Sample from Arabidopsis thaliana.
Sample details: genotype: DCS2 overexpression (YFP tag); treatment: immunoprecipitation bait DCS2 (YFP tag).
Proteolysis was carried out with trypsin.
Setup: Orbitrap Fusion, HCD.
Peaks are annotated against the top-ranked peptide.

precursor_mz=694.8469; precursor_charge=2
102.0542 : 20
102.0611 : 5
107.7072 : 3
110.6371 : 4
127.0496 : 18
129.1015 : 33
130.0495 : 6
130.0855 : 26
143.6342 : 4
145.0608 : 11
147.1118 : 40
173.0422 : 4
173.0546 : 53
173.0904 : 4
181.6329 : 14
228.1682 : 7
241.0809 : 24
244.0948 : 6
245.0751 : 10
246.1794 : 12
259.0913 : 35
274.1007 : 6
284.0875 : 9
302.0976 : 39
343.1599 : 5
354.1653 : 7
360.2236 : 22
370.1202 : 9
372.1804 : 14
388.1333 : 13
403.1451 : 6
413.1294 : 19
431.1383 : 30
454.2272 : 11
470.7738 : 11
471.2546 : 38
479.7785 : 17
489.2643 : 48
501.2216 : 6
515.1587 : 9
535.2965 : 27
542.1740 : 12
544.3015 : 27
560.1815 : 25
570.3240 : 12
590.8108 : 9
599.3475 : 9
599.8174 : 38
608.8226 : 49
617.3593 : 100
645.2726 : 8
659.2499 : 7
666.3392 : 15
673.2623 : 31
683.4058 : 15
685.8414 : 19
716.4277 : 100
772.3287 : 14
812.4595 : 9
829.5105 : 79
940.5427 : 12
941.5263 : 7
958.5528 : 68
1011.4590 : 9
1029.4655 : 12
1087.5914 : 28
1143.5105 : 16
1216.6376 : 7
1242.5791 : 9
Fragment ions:
147.1118	y1 +K
246.1794	y2 +V
360.2236	y3 +N
489.2643	y4 +E
617.3593	y5 +K
716.4277	y6 +V
829.5105	y7 +L
958.5528	y8 +E
479.7785	y8^2
1087.5914	y9 +E
544.3015	y9^2
1216.6376	y10 +E
608.8226	y10^2
666.3392	y11^2 +D
173.0546	b2 +GD
302.0976	b3 +E
431.1383	b4 +E
560.1815	b5 +E
673.2623	b6 +L
772.3287	b7 +V
1029.4655	b9 +KE
1143.5105	b10 +N
1242.5791	b11 +V
129.1015	y1-H2O
130.0855	y1-NH3
228.1682	y2-H2O
471.2546	y4-H2O
599.3475	y5-H2O
940.5427	y8-H2O
941.5263	y8-NH3
470.7738	y8-H2O^2
535.2965	y9-H2O^2
599.8174	y10-H2O^2
284.0875	b3-H2O
413.1294	b4-H2O
542.1740	b5-H2O
1011.4590	b9-H2O
145.0608	a2
274.1007	a3
403.1451	a4
645.2726	a6
685.8414	prec-H2O^2
241.0809	int EE-H2O
245.0751	int DE
259.0913	int EE
343.1599	int ENV
370.1202	int EEE-H2O
388.1333	int EEE
102.0542	immonium E
Best match: GDEEELVKENVK
Reliability: 99%
Theoretical neutral mass: 1387.6831 Da | Error: -2.8 ppm | Explained intensity: 88% | Backbone bonds with an ion: 11 of 11 | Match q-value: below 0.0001 | Observed mass: 1387.679 Da | Order taken from the database: none